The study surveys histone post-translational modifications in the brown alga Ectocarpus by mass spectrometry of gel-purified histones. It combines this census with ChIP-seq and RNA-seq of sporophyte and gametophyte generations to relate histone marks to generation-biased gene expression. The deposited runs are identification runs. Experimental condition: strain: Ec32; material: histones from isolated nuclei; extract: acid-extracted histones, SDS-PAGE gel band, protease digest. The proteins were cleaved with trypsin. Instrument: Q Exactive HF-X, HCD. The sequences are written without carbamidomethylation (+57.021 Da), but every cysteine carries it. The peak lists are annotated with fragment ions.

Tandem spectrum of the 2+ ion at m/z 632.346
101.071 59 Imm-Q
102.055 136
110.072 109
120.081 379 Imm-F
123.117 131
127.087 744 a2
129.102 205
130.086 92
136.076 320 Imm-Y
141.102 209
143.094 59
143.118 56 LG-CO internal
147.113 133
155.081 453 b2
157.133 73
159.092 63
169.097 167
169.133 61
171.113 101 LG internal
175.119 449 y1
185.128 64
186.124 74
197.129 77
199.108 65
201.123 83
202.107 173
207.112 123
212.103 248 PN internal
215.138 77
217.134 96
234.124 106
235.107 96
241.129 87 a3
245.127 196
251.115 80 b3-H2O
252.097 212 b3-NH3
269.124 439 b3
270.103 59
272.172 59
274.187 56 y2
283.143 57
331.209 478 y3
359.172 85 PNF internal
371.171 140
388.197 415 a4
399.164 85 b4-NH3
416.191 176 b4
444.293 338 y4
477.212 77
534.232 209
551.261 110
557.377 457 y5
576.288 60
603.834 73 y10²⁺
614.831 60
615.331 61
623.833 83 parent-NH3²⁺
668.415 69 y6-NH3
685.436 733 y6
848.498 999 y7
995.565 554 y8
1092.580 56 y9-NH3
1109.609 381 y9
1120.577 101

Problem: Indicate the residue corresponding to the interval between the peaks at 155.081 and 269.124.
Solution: A gap of 114.043 fits asparagine (N), residue mass 114.043.

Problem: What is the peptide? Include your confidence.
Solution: GPNFYQLLGVR (firm)

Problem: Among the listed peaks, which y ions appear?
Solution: y1, y2, y3, y4, y5, y6, y7, y8, y9 and y10.

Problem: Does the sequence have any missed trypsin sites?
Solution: There are none.

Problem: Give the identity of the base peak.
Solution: m/z 848.498 represents y7, namely the last 7 residues (YQLLGVR), charge 1+.

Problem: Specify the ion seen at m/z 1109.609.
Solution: m/z 1109.609 represents y9, namely the last 9 residues (NFYQLLGVR), charge 1+.